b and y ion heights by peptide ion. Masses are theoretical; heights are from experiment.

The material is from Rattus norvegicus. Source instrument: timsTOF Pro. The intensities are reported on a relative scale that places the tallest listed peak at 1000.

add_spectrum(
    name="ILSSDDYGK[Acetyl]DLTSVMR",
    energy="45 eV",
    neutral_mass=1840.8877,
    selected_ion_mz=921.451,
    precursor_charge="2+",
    mz_array=[227.175, 306.159, 314.207, 405.228, 492.260, 516.266, 593.308, 631.293, 706.392, 794.357, 821.419, 851.378, 991.524, 1021.484, 1048.546, 1211.609, 1249.595, 1326.636, 1350.642, 1441.663, 1528.695, 1615.727],
    intensity_array=[211, 247, 263, 247, 421, 321, 321, 253, 1000, 174, 463, 463, 347, 279, 674, 163, 105, 142, 111, 121, 105, 189],
    ann=["b(2)", "y(2)", "b(3)", "y(3)", "y(4)", "b(5)", "y(5)", "b(6)", "y(6)", "b(7)", "y(7)", "b(8)", "y(8)", "b(9)", "y(9)", "y(10)", "b(11)", "y(11)", "b(12)", "y(12)", "y(13)", "y(14)"]
)

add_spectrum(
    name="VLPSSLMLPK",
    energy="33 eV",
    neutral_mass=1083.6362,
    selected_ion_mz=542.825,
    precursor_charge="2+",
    mz_array=[357.250, 488.290, 688.406, 775.438, 872.491, 985.575],
    intensity_array=[753, 807, 979, 914, 1000, 452],
    ann=["y(3)", "y(4)", "y(6)", "y(7)", "y(8)", "y(9)"]
)

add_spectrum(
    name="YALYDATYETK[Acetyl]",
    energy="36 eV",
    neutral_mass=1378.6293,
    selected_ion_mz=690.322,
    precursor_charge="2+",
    mz_array=[235.108, 290.171, 348.192, 419.214, 511.255, 582.277, 626.282, 683.325, 697.319, 754.362, 798.367, 869.389, 961.430, 1032.452, 1090.473, 1145.536, 1191.521],
    intensity_array=[585, 1000, 367, 367, 299, 361, 673, 605, 544, 340, 170, 551, 374, 803, 524, 313, 150],
    ann=["b(2)", "y(2)", "b(3)", "y(3)", "b(4)", "y(4)", "b(5)", "y(5)", "b(6)", "y(6)", "b(7)", "y(7)", "b(8)", "y(8)", "b(9)", "y(9)", "b(10)"]
)

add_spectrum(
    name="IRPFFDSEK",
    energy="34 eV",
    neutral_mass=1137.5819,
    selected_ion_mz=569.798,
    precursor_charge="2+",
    mz_array=[363.187, 478.214, 514.314, 625.283, 661.382, 776.409, 863.441, 869.404, 992.484],
    intensity_array=[757, 351, 771, 514, 527, 635, 716, 1000, 378],
    ann=["y(3)", "y(4)", "b(4)", "y(5)", "b(5)", "b(6)", "b(7)", "y(7)", "b(8)"]
)

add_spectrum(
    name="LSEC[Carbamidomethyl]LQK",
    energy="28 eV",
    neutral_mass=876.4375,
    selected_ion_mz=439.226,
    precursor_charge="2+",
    mz_array=[388.255, 490.197, 548.286, 603.281, 677.329, 764.361],
    intensity_array=[434, 492, 664, 598, 500, 1000],
    ann=["y(3)", "b(4)", "y(4)", "b(5)", "y(5)", "y(6)"]
)

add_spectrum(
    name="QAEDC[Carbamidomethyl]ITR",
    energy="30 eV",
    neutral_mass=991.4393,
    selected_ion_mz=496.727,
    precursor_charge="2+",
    mz_array=[276.167, 389.251, 549.281, 664.308, 793.351, 864.388],
    intensity_array=[234, 620, 761, 647, 1000, 457],
    ann=["y(2)", "y(3)", "y(4)", "y(5)", "y(6)", "y(7)"]
)

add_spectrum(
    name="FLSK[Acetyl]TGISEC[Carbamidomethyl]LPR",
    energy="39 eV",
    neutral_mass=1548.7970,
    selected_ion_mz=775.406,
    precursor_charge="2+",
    mz_array=[261.160, 272.172, 348.192, 385.256, 518.297, 545.286, 619.345, 674.329, 676.366, 761.361, 789.451, 874.445, 876.483, 931.467, 1032.514, 1202.620, 1289.652],
    intensity_array=[240, 270, 385, 1000, 250, 360, 730, 235, 280, 845, 150, 260, 250, 500, 550, 320, 315],
    ann=["b(2)", "y(2)", "b(3)", "y(3)", "b(4)", "y(4)", "b(5)", "y(5)", "b(6)", "y(6)", "b(7)", "y(7)", "b(8)", "y(8)", "y(9)", "y(10)", "y(11)"]
)

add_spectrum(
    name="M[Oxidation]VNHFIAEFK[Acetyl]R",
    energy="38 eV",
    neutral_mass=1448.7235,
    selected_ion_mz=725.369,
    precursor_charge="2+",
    mz_array=[247.111, 345.224, 361.154, 492.293, 498.213, 621.336, 645.281, 692.373, 758.365, 805.457, 829.403, 952.525, 958.445, 1089.584, 1105.514, 1203.627, 1275.619, 1302.695],
    intensity_array=[153, 193, 251, 277, 293, 244, 259, 1000, 160, 718, 16, 683, 106, 128, 155, 124, 80, 38],
    ann=["b(2)", "y(2)", "b(3)", "y(3)", "b(4)", "y(4)", "b(5)", "y(5)", "b(6)", "y(6)", "b(7)", "y(7)", "b(8)", "y(8)", "b(9)", "y(9)", "b(10)", "y(10)"]
)

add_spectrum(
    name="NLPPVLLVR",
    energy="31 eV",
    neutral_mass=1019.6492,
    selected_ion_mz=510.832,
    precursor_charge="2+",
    mz_array=[387.271, 500.355, 599.424, 696.477, 793.529],
    intensity_array=[367, 953, 852, 797, 1000],
    ann=["y(3)", "y(4)", "y(5)", "y(6)", "y(7)"]
)

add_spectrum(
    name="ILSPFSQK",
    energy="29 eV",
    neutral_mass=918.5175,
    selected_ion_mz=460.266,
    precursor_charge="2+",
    mz_array=[275.171, 314.207, 362.203, 411.260, 509.272, 606.325, 693.357, 806.441],
    intensity_array=[455, 697, 159, 414, 483, 1000, 931, 490],
    ann=["y(2)", "b(3)", "y(3)", "b(4)", "y(4)", "y(5)", "y(6)", "y(7)"]
)

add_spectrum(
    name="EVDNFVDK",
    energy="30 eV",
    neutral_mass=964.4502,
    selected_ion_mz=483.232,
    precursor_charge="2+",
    mz_array=[262.140, 361.208, 508.277, 605.257, 622.320, 737.346, 836.415],
    intensity_array=[840, 810, 510, 390, 880, 1000, 590],
    ann=["y(2)", "y(3)", "y(4)", "b(5)", "y(5)", "y(6)", "y(7)"]
)